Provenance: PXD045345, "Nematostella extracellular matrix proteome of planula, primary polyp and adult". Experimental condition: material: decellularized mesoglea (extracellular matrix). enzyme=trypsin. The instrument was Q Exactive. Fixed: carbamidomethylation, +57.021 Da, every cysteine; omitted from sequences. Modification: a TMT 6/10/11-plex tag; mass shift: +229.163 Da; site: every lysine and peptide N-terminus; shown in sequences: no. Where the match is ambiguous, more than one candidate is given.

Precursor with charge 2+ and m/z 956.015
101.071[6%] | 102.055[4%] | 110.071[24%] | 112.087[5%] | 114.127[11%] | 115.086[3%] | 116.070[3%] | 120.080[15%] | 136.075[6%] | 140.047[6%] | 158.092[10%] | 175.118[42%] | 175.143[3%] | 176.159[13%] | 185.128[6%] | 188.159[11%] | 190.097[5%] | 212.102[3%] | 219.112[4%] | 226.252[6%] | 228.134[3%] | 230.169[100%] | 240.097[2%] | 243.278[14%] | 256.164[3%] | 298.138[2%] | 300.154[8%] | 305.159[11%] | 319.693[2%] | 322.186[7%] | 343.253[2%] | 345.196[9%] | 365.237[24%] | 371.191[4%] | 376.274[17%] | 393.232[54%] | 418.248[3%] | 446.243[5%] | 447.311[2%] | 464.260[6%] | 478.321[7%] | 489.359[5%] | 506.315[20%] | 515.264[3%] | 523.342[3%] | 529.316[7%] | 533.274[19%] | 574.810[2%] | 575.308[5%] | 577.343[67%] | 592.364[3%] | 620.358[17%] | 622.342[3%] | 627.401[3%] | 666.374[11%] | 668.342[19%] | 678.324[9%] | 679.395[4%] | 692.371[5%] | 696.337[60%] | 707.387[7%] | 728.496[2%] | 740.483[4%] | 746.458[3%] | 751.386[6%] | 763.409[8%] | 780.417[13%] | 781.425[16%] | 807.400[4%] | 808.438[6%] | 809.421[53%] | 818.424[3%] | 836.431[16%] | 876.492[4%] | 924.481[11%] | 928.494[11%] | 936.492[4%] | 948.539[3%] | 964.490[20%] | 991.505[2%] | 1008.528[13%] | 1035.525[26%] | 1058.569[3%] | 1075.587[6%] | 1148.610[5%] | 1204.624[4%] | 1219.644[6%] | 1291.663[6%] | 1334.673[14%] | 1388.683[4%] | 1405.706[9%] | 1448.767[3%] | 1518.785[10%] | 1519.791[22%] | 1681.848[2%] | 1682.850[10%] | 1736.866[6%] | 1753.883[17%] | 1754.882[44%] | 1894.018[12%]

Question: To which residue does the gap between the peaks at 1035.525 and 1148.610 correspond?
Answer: The peaks are 113.085 apart, matching leucine or isoleucine (L/I) with residue mass 113.084.

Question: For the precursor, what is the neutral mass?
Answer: The value is 1910.015 Da, the product of (m/z − 1.00728) and 2.

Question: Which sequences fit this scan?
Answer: YLNSEQALADLAAFR (99%)

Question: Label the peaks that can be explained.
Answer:
230.169 tag ion
577.343 y5
393.232 b1
175.118 y1
1035.525 b7
365.237 a1
506.315 b2
964.490 b6
620.358 b3
836.431 b5
120.080 imm. F
1334.673 b10
305.159 y2-NH3
158.092 y1-NH3
1518.785 b12
1405.706 y13
300.154 int LAD
763.409 y7
707.387 b4
322.186 y2
478.321 a2
1291.663 y12
808.438 a5
136.075 imm. Y
751.386 y14-NH3++
1219.644 b9
1075.587 y10
101.071 imm. Q
464.260 y4
692.371 y6
112.087 imm. R-NH3
1148.610 b8
876.492 y8
102.055 imm. E
679.395 a4
1204.624 y11
371.191 int ALAD
1388.683 y13-NH3
936.492 a6
592.364 a3
818.424 b5-H2O
256.164 int ALA